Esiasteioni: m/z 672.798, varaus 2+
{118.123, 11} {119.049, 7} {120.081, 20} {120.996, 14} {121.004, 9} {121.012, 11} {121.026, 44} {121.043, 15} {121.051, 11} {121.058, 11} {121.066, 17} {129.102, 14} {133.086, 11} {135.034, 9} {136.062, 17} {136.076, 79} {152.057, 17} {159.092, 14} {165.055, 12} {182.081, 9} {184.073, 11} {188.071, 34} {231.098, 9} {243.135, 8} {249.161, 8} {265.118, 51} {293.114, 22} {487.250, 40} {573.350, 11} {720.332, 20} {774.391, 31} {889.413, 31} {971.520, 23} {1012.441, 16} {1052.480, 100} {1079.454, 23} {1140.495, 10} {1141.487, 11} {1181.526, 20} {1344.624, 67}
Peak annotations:
774.391  y6
889.413  y7
1052.480  y8
1181.526  y9
293.114  b2
1012.441  b8
1140.495  b9
265.118  a2
136.076  imm Y
159.092  imm W
Hits:
1) YEYDIRGDQW, probability 99%
Calculated monoisotopic mass: 1343.5782 Da | Intensity explained: 42% | Protein: Kelch repeat and BTB domain-containing protein 6 (KBTBD6, Q86V97) | Precursor neutral mass: 1343.581 Da | Order taken from the database: I5-D8

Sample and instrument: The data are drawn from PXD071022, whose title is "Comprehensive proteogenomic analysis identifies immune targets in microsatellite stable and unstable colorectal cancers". The sample was taken from Homo sapiens. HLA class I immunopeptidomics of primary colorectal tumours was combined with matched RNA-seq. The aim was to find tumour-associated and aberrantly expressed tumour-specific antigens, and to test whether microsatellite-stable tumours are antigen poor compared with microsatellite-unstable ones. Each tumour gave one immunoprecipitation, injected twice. Recorded for this sample: material: primary tumor tissue (sigmoid colon); clinical group: colon adenocarcinoma; extract: HLA class I peptides (W6/32 immunoprecipitation). No protease was used to prepare these peptides. MS used: Orbitrap Ascend.